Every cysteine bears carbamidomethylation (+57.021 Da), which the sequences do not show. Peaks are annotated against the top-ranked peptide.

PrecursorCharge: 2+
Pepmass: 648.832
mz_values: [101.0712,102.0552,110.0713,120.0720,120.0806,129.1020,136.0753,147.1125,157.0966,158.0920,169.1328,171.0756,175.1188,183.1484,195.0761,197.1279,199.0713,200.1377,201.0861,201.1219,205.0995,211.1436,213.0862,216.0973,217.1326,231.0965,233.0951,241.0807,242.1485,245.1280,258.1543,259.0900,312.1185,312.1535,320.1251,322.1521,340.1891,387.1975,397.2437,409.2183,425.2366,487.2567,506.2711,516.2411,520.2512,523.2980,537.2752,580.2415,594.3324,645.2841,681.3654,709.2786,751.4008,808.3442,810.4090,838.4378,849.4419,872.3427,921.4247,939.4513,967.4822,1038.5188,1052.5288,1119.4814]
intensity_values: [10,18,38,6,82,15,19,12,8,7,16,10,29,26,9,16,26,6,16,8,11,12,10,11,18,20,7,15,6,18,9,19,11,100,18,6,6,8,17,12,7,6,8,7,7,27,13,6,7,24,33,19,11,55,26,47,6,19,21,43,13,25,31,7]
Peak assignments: 175.1188 y1 +R, 523.2980 y5, 594.3324 y6 +A, 681.3654 y7 +S, 810.4090 y8 +E, 939.4513 y9 +E, 1052.5288 y10 +L, 245.1280 b2 +FP, 487.2567 b4 +LE, 158.0920 y1-NH3, 409.2183 y4-NH3, 506.2711 y5-NH3, 217.1326 a2, 340.1891 PLE internal, 102.0552 imm. E, 120.0806 imm. F
Likeliest peptide: FPLEESAPPGPR
Assignment confidence: 0.99
Mods: none
Elemental formula: C59H89N15O18
Intensity explained: 31%
Bonds covered: 7 of 11
Neutral mass: 1295.649 Da
Stretches of unproven order: F1-P2, P8-P11

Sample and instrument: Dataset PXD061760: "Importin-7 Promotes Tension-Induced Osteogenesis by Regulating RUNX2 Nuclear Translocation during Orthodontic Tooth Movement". The sample analysed here came from Rattus norvegicus. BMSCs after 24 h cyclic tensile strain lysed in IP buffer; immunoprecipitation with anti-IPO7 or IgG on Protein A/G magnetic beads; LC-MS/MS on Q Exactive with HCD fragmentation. Proteolysis: trypsin. What were the spectra measured on? Q Exactive. Fragment peaks have been charge-reduced to 1+ wherever their charge could be determined.